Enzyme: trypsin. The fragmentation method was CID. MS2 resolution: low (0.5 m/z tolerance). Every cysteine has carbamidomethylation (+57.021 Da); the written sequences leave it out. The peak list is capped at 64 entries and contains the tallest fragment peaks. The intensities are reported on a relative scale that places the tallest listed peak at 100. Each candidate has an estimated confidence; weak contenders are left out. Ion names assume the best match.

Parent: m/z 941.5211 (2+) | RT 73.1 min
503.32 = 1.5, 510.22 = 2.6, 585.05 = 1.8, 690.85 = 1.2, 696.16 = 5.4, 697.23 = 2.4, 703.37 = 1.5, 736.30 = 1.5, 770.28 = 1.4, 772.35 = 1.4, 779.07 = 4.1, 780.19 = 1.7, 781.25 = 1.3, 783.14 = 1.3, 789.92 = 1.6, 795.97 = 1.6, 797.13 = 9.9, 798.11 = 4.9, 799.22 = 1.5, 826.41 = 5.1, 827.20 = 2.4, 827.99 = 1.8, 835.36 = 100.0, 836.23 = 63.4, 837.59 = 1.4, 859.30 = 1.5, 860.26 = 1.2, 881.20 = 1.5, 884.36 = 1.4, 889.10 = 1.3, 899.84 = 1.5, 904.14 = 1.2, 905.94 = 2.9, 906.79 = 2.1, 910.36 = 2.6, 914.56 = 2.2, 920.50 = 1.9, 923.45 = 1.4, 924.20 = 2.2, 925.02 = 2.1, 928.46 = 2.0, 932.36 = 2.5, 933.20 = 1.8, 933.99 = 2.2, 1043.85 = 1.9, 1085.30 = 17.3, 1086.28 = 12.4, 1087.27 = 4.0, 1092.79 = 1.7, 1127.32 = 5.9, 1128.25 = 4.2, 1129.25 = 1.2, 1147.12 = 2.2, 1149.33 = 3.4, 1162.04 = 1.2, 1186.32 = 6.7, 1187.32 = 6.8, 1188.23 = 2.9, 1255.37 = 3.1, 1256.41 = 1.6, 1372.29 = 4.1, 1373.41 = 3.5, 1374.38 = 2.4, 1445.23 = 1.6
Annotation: 510.22 (b5), 696.16 (b6), 779.07 (b7-H2O), 780.19 (b7-H2O isotope), 797.13 (b7), 798.11 (b7 isotope), 835.36 (y16++), 932.36 (precursor-H2O++), 1085.30 (y11), 1086.28 (y11 isotope), 1149.33 (b11-H2O), 1186.32 (y12)
Interpretation: LVPEAWTPESGLVTAALK
Probability: 0.90
Modified residues: none
Calculated mass: 1881.0248 Da
Matched intensity: 49%
Stretches of unproven order: L1-V2, P3-A5, P8-K18